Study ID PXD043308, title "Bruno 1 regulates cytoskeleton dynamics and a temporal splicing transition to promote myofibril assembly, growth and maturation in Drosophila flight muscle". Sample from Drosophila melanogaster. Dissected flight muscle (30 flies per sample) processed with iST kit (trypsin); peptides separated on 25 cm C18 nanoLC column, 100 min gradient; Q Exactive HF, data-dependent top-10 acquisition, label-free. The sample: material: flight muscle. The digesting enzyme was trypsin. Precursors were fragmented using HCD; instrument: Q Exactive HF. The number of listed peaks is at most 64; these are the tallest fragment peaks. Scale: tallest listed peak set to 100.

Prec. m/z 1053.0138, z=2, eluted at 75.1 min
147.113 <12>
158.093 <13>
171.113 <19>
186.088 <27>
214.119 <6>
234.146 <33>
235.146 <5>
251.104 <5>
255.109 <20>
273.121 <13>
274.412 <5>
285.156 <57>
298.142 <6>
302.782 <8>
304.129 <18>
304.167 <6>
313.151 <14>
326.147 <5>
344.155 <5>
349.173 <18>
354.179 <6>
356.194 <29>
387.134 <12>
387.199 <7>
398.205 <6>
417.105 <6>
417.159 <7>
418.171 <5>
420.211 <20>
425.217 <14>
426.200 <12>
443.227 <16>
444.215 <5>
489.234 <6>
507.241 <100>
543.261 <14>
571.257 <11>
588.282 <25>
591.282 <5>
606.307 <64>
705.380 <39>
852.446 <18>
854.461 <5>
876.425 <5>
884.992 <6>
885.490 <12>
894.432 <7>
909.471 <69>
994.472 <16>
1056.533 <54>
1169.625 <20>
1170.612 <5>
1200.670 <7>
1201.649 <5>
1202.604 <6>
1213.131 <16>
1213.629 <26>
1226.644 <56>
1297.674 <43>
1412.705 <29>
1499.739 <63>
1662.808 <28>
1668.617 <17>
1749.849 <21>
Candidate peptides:
1. AVNASYSDAGLFGFVVSADSK [0.99]
PTMs: none; Chemical formula: C94H141N23O32; Precursor mass error: +0.8 ppm; Intensity explained: 72%; Backbone bonds with an ion: 18 of 20; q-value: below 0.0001; Protein match: AT02348p (UQCR-C2, Q9VV75); Location: 314-334; Organism: Drosophila melanogaster; Measured neutral mass: 2104.013 Da; Stretches of unproven order: A1-V2, Y6-S7
Labelled peaks:
y1: 147.113
y2: 234.146
y3: 349.173
y4: 420.211
y5: 507.241
y6: 606.307
y7: 705.380
y8: 852.446
y9: 909.471
y10: 1056.533
y11: 1169.625
y12: 1226.644
y13: 1297.674
y14: 1412.705
y16: 1662.808
y17: 1749.849
b2: 171.113
b3: 285.156
b4: 356.194
b5: 443.227
y5-H2O: 489.234
b5-H2O: 425.217
b5-NH3: 426.200
b6-H2O: 588.282
int. NA-CO: 158.093
int. NA: 186.088
int. VN: 214.119
int. SY: 251.104
int. NAS-H2O: 255.109
int. NAS: 273.121
int. GFV: 304.167